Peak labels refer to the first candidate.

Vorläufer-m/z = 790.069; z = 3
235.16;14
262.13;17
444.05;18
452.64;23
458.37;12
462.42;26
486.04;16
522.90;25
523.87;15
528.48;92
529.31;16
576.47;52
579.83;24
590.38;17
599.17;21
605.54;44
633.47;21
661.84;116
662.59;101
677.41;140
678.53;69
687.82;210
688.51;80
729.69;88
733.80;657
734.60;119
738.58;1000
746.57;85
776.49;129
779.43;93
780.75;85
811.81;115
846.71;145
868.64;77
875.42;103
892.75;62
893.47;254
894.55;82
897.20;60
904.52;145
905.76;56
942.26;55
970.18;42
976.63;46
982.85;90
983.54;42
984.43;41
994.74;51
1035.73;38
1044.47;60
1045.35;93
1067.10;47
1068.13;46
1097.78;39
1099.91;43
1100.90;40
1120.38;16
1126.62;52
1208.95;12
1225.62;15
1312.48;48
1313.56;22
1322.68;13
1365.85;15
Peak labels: 462.42 (y4) | 576.47 (y5 +N) | 677.41 (y6 +T) | 776.49 (y7 +V) | 904.52 (y8 +Q) | 687.82 (y12++) | 738.58 (y13++ +T) | 811.81 (y14++ +F) | 868.64 (y15++ +L) | 942.26 (y16++ +F) | 633.47 (b6) | 746.57 (b7 +L) | 893.47 (b8 +F) | 846.71 (b15++) | 897.20 (b16++ +T) | 1097.78 (b20++) | 875.42 (b8-H2O) | 976.63 (b9-H2O) | 1045.35 (b19-H2O++) | 678.53 (y6 13C) | 894.55 (b8 13C)
First choice: IGDSIFLFTPNC(cam)VQVTNSLSR
Match probability: 0.99
Runners-up: none in contention
Modifications: carbamidomethylation on C12; Formula: C104H166N28O33S; Explained intensity: 54%; Bond coverage: 11 of 20; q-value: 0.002; Protein match: Cell division protein SepF (sepF, B1XQL0); Residues: 146-166; Residues the ladder does not order: I1-I5, P10-V13, S18-S20

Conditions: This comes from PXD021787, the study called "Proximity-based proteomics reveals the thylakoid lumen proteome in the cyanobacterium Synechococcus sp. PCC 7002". Organisms in this study: Synechococcus sp. and Picosynechococcus sp. PCC 7002. Conditions of this sample: strain: PCC 7002; material: cells; medium: A+ medium, 37 °C, continuous light; treatment: biotin-phenol 2.5 mM 30 min then H2O2 10 mM 1 min (APEX2 labelling); extract: streptavidin enrichment of biotinylated proteins, on-bead trypsin digest. The proteins underwent trypsin digestion. Spectra were acquired on Q Exactive HF-X. The fragment scans are low resolution (about ±0.5 m/z).